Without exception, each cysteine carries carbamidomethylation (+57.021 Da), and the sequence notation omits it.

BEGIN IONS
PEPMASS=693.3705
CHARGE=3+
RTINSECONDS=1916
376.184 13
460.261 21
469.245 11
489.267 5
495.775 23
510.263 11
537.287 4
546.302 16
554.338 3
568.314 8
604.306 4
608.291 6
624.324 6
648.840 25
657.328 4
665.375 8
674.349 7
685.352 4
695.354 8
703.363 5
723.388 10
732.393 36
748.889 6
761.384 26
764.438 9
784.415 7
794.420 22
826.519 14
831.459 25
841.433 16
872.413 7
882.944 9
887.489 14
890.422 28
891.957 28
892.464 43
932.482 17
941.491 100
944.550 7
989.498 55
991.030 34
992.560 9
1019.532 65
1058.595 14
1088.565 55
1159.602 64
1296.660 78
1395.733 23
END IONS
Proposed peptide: PVVTNATVHAVVESQGLNDK [0.99]
Chemical formula: C89H148N26O31
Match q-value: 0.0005
Neutral mass: 2077.090 Da
Order not shown by the fragments: Q15-G16, N18-K20
Fragment annotation:
376.184	y3
460.261	b9^2
489.267	y4
495.775	b10^2
648.840	y12^2
657.328	y6-NH3
665.375	b7-H2O
674.349	y6
748.889	y14^2
761.384	y7
764.438	b8-H2O
784.415	y15^2
841.433	y16^2
872.413	y8-H2O
882.944	y17-H2O^2
890.422	y8
891.957	y17^2
892.464	y17^2 M+1
932.482	y18-H2O^2
941.491	y18^2
989.498	y9
991.030	y19^2
1088.565	y10
1159.602	y11
1296.660	y12
1395.733	y13

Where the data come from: The sample under study is from Arabidopsis thaliana. Recorded for this sample: strain: Col-0; time: 2.5 weeks growth; medium: soil, 16 hour photoperiod. Protease for the digest: trypsin. The mass spectrometer was Q Exactive.